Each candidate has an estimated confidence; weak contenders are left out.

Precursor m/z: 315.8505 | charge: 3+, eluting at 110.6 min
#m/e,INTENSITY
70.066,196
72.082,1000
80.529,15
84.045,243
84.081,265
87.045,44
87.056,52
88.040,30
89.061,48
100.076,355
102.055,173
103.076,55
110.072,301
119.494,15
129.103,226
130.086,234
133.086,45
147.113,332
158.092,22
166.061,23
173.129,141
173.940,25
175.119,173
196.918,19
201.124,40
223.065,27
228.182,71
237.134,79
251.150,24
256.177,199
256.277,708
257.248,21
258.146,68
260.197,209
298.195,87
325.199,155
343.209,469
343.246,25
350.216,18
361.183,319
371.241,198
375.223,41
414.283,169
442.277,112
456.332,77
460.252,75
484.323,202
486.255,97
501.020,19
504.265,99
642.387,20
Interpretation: RVSVEDIK
Confidence in the match: 0.99
Mods: none
Molecular formula: C40H72N12O14
Share of listed intensity explained: 54%
Bonds covered: 6 of 7
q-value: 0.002
Measured neutral mass: 944.530 Da
Fragment annotation:
  147.113 y1
  260.197 y2
  375.223 y3
  504.265 y4
  256.177 b2
  343.209 b3
  442.277 b4
  129.103 y1-18
  130.086 y1-17
  486.255 y4-18
  325.199 b3-18
  228.182 a2
  414.283 a4
  72.082 immonium V
  84.045 immonium E-18
  84.081 immonium K-17
  88.040 immonium D
  102.055 immonium E

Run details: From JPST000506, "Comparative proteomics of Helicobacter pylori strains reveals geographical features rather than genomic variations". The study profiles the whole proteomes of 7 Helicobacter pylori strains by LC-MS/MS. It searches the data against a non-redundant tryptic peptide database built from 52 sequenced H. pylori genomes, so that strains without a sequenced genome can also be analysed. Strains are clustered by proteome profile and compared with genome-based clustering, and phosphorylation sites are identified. Sample conditions: organism: Helicobacter pylori. Peptides were produced with trypsin as the protease.